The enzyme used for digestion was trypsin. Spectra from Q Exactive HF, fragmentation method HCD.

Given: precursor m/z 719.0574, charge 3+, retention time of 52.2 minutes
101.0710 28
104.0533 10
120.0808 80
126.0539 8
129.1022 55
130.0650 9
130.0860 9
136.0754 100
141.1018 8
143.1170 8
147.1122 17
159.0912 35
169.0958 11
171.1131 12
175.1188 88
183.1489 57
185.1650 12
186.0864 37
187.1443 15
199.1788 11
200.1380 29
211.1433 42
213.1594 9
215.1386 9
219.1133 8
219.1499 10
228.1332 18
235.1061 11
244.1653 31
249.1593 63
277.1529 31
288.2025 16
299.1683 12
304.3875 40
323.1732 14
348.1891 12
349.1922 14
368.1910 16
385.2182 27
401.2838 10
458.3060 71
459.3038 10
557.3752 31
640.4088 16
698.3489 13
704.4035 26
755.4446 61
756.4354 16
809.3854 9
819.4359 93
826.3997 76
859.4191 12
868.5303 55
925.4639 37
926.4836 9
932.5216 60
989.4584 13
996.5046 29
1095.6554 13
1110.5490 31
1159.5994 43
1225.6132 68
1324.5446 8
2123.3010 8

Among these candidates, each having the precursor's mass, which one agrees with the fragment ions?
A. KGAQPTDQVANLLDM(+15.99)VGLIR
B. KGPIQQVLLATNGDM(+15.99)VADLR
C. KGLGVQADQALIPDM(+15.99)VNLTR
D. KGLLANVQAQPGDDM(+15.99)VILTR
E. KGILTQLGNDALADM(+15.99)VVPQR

KGAQPTDQVANLLDM(+15.99)VGLIR, choice A. Matched fragment ions of the b and y series: 14 for A, 2 for B, 2 for C, 1 for D and 1 for E.

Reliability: secure, 99%
Fragment matches: y1 = 175.1188, y2 = 288.2025, y3 = 401.2838, y4 = 458.3060, y5 = 557.3752, y6 = 704.4035, y7 = 819.4359, y8 = 932.5216, b4 = 385.2182, b7 = 698.3489, b8 = 826.3997, b9 = 925.4639, b10 = 996.5046, b11 = 1110.5490, y6-64 = 640.4088, b2-17 = 169.0958, b3-18(2+) = 120.0808, b4-17 = 368.1910, b8-17 = 809.3854, internal-QVA = 299.1683, immonium Q = 101.0710, immonium M = 104.0533